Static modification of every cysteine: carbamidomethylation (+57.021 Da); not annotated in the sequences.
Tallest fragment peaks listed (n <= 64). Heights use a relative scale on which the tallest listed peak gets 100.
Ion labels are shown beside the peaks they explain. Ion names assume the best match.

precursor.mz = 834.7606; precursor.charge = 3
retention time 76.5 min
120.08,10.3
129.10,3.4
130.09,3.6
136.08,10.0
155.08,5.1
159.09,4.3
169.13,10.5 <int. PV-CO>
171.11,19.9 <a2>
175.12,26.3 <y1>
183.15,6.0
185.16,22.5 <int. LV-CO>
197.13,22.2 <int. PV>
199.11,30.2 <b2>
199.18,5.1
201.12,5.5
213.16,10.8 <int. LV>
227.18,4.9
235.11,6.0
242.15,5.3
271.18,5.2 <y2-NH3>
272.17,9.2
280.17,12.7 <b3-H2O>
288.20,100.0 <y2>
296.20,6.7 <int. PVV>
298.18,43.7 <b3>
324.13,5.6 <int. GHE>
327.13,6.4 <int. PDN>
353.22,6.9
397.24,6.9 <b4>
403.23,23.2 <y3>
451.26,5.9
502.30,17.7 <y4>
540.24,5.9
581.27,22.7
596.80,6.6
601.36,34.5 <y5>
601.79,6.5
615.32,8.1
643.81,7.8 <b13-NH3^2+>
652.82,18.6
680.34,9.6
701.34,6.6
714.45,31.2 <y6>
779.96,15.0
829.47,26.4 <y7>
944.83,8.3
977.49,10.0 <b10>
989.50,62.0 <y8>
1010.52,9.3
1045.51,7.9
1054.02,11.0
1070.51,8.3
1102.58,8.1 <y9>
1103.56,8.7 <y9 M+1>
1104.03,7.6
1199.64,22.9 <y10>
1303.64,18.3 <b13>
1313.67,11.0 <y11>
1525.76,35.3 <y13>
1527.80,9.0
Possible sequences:
1) TPVVSAVGHEPDNPLCDLVVDLR 0.99
Calculated mass: 2501.2584 Da; Matched intensity: 72%; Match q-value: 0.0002; Protein's organism: Mycobacterium tuberculosis; Residues whose order the peaks leave open: T1-P2, S5-E10, P11-D12

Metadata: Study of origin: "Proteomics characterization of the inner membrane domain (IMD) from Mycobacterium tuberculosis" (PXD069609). Taxon: Mycobacterium tuberculosis TBR27. Recorded for this sample: material: inner membrane domain fraction; medium: Middlebrook 7H9 with OADC. The peptides result from digestion with trypsin. The spectra were recorded on Q Exactive.